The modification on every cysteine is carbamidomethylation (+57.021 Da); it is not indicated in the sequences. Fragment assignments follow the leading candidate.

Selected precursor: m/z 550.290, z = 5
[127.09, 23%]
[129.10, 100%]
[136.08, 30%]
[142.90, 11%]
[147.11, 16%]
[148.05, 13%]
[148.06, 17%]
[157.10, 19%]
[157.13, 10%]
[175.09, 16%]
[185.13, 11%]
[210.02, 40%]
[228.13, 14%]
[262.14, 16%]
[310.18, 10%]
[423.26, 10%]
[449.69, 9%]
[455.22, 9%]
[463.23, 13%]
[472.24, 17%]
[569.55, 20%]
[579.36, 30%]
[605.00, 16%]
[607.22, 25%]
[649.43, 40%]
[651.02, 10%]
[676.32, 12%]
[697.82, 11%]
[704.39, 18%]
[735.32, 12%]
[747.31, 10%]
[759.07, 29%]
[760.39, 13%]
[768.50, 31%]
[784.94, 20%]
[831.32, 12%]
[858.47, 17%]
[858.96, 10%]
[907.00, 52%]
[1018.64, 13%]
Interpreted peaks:
y5	579.36
y7 +GK[+4.0251]	768.50
y9 +HI	1018.64
y15 2+	784.94
y16 2+ +F	858.47
y17 2+ +P	907.00
y17 3+	605.00
y21 3+	759.07
b2 +GV	157.10
b3 +A	228.13
a2	129.10
internal PVEH	463.23
Peptide matches:
  GVAMNPVEHPFGGGNHQHIGK[+4.0251]PSTIR[+6.0201] (90%)
Formula: C113[13C]6H181[2H]4N39O34S
Bonds covered: 9 of 25
Source protein: Large ribosomal subunit protein uL2 (RPL8, P62917)

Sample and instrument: The sample originates from Homo sapiens. Experimental condition: strain: HEK293T; material: cells; extract: FLAG pull-down of PP7-tagged RNA. Cleavage enzyme: trypsin. Spectra were acquired by HCD fragmentation; the instrument was Orbitrap Fusion.